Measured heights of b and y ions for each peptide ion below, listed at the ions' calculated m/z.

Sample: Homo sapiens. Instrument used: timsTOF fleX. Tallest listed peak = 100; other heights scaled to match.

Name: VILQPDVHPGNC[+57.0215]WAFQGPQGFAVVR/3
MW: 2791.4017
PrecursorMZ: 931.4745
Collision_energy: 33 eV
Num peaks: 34
437.251 40 y8^2
444.293 44 y4
454.302 50 b4
465.761 85 y9^2
591.361 34 y5
603.325 44 y11^2
638.844 49 y12^2
648.383 18 y6
665.832 73 b12^2
666.382 27 b6
758.872 52 b13^2
765.451 8 b7
794.390 52 b14^2
867.925 41 b15^2
873.494 49 y8
897.431 30 y16^2
902.509 45 b8
930.516 28 y9
931.954 63 b16^2
945.957 48 y17^2
960.465 49 b17^2
1014.487 20 y18^2
1058.574 43 y10
1064.021 31 y19^2
1073.020 33 b19^2
1101.531 28 b20^2
1170.061 100 y21^2
1205.643 6 y11
1210.584 14 b22^2
1234.090 7 y22^2
1260.118 13 b23^2
1276.680 12 y12
1290.632 35 y23^2
1462.759 25 y13

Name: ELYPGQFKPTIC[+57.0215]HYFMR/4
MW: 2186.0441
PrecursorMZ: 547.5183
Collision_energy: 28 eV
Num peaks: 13
453.228 55 y3
457.194 83 y6^2
564.260 54 y8^2
612.786 60 y9^2
616.291 100 y4
676.834 52 y10^2
750.368 35 y11^2
753.350 49 y5
842.908 76 y13^2
891.434 34 y14^2
913.381 52 y6
1026.465 22 y7
1224.565 8 y9

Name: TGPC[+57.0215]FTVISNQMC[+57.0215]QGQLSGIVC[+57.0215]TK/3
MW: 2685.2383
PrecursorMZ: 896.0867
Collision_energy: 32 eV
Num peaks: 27
408.191 38 y3
503.273 47 y9^2
507.260 45 y4
563.228 24 b5
595.814 43 y11^2
620.344 32 y5
664.276 19 b6
675.829 81 y12^2
677.365 97 y6
741.349 91 y13^2
763.344 45 b7
764.397 100 y7
805.378 62 y14^2
862.400 15 y15^2
876.428 90 b8
877.481 55 y8
905.916 48 y16^2
962.458 49 y17^2
963.460 57 b9
1005.540 37 y9
1062.561 42 y10
1077.503 20 b10
1190.620 41 y11
1205.562 45 b11
1336.602 8 b12
1350.650 8 y12
1496.633 17 b13

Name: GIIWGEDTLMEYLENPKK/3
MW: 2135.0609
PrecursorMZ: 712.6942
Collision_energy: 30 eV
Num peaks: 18
284.197 18 b3
372.261 18 y3
470.276 42 b4
486.303 26 y4
576.292 44 y9^2
615.346 32 y5
656.340 53 b6
683.358 35 y11^2
728.430 20 y6
805.393 35 y13^2
833.903 61 y14^2
891.493 23 y7
926.943 100 y15^2
983.485 48 y16^2
985.499 11 b9
1020.536 54 y8
1151.577 15 y9
1365.708 27 y11

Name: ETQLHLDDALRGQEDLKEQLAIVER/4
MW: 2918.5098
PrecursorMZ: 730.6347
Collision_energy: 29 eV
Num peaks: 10
587.351 48 y5
599.861 83 y10^2
646.833 50 b11^2
700.435 41 y6
722.383 81 b6
739.373 10 b13^2
828.494 47 y7
837.410 53 b7
861.408 100 b15^2
1023.474 42 b9

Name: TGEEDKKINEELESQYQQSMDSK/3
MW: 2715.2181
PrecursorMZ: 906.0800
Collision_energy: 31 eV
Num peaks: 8
532.189 32 b5
557.745 92 y9^2
567.244 65 y5
865.908 22 b15^2
986.425 100 y8
1184.534 25 b20^2
1201.515 67 y10
1285.564 25 b22^2

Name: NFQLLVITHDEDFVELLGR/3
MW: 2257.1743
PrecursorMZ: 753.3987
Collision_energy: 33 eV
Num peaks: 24
232.140 23 y2
390.177 42 b3
458.309 27 y4
503.261 45 b4
587.351 36 y5
616.345 53 b5
665.325 52 y11^2
686.420 33 y6
713.354 56 b12^2
715.414 42 b6
715.849 50 y12^2
772.391 60 y13^2
786.888 45 b13^2
821.925 88 y14^2
828.498 42 b7
833.488 19 y7
878.467 80 y15^2
935.009 65 y16^2
948.515 31 y8
957.486 42 b16^2
999.039 100 y17^2
1072.573 58 y18^2
1077.557 75 y9
1329.643 53 y11

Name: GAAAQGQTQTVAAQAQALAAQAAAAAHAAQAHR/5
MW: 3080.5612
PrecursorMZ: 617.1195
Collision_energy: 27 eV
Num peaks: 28
399.199 16 b5
456.220 69 b6
502.263 46 y10^2
537.781 70 y11^2
573.300 80 y12^2
582.311 59 y5
584.279 63 b7
637.329 100 y13^2
653.348 33 y6
672.848 58 y14^2
685.326 15 b8
708.366 59 y15^2
764.908 51 y16^2
790.407 45 y7
800.427 94 y17^2
813.385 20 b9
861.444 43 y8
864.456 59 y18^2
899.975 36 y19^2
914.433 40 b10
932.481 42 y9
964.004 68 y20^2
999.522 8 y21^2
1003.518 17 y10
1013.501 42 b11
1074.555 33 y11
1273.651 7 y13
1283.634 51 b14

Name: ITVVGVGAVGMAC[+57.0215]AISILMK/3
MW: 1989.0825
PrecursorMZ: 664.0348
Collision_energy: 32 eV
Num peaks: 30
314.207 19 b3
391.237 18 y3
413.276 7 b4
468.256 26 y8^2
470.297 29 b5
503.775 15 y9^2
504.321 30 y4
569.295 29 y10^2
569.366 23 b6
591.353 100 y5
597.806 36 y11^2
626.387 33 b7
647.340 49 y12^2
682.859 21 y13^2
697.424 17 b8
704.438 29 y6
711.369 53 y14^2
760.904 9 y15^2
775.475 64 y7
796.493 24 b9
838.948 21 y17^2
853.514 32 b10
935.505 29 y8
984.555 12 b11
1006.542 44 y9
1055.592 7 b12
1137.583 9 y10
1194.604 17 y11
1293.673 10 y12
1599.860 5 b17